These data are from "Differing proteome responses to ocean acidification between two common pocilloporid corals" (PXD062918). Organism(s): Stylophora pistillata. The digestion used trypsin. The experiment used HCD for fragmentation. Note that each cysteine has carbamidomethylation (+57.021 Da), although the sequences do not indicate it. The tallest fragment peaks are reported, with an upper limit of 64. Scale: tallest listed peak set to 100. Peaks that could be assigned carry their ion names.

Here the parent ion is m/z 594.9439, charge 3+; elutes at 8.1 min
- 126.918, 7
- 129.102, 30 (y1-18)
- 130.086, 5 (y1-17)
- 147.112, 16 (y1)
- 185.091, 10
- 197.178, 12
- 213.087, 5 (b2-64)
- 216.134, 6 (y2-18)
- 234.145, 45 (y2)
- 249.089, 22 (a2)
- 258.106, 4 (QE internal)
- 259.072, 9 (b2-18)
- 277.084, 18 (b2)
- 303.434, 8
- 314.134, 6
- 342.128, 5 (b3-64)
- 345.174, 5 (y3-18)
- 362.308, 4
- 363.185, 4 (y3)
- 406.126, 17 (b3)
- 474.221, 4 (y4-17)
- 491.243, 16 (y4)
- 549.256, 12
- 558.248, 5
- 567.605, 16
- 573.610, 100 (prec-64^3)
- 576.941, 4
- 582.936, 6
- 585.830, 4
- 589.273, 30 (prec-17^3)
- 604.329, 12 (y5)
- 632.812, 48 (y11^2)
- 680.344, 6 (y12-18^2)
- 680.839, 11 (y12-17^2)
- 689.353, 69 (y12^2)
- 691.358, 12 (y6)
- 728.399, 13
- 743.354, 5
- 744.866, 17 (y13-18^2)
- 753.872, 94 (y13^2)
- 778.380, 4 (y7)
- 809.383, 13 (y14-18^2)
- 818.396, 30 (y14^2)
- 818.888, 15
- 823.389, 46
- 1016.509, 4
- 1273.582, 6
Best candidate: M(ox)EELSRENSSIQESK
Match probability: 99%
Modifications: oxidation on M1
Formula: C70H119N21O31S
Monoisotopic mass: 1781.8102 Da
Intensity explained: 78%
Backbone bonds with an ion: 11 of 14
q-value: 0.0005
From protein: Uncharacterized protein (AWC38_SpisGene1473, A0A2B4SXP7)
Observed mass: 1781.810 Da
Stretches of unproven order: S5-N8